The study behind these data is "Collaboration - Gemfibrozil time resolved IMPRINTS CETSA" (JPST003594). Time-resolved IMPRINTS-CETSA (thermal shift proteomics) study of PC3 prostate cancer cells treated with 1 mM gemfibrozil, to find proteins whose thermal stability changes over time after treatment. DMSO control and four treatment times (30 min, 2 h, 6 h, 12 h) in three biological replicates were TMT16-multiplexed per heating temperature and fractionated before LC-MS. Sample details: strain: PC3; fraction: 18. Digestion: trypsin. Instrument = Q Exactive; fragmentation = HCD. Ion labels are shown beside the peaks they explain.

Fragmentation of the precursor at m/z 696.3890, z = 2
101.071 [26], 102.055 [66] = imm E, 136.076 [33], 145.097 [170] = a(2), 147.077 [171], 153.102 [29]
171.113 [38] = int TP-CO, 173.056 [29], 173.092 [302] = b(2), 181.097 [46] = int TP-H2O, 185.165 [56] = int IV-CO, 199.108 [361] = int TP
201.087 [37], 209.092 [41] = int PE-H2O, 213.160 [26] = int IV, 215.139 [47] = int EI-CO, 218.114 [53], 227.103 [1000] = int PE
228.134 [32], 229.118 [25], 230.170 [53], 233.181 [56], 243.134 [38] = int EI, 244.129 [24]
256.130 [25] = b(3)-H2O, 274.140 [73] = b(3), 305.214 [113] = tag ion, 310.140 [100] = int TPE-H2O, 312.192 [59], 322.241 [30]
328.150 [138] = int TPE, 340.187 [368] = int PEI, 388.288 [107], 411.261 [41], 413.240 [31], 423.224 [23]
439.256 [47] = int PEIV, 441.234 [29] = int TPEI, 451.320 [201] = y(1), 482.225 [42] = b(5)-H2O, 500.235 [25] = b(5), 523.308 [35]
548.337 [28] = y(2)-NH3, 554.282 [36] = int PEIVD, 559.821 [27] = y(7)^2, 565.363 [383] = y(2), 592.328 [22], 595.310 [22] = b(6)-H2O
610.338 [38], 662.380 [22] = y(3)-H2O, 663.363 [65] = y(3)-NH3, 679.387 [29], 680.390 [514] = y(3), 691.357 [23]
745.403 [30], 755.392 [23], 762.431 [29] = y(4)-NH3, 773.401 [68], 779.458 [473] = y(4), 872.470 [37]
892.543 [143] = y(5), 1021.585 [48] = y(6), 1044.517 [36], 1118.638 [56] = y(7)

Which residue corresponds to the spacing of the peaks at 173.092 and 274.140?
The step is 101.048; threonine (T) has residue mass 101.048 and matches it.

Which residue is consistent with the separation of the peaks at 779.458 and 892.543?
Gap of 113.085 observed, consistent with residue mass 113.084 for leucine or isoleucine (L/I).

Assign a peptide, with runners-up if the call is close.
{"TATPEIVDNK[TMTpro]": "secure"}

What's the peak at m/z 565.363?
m/z 565.363 is due to y(2), that is, the last 2 residues (NK), charge 1+.